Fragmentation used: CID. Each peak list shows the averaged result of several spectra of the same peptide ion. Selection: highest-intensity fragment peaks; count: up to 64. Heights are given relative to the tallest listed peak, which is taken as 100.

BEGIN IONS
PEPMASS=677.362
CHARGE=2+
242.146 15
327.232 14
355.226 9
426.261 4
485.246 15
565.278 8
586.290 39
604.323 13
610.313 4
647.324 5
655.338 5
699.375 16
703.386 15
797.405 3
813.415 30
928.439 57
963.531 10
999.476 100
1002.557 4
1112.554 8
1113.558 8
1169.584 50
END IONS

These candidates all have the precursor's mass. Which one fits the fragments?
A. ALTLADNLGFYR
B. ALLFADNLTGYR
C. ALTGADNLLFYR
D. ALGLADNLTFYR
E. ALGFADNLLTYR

D = ALGLADNLTFYR. How many b and y ions does each candidate match? 4 for A, 1 for B, 2 for C, 12 for D and 3 for E.

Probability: 0.99
Explained peaks: 242.146 -> b3; 327.232 -> a4; 355.226 -> b4; 426.261 -> b5; 485.246 -> y3; 586.290 -> y4; 655.338 -> b7; 699.375 -> y5; 813.415 -> y6; 928.439 -> y7; 999.476 -> y8; 1112.554 -> y9; 1113.558 -> y9+i; 1169.584 -> y10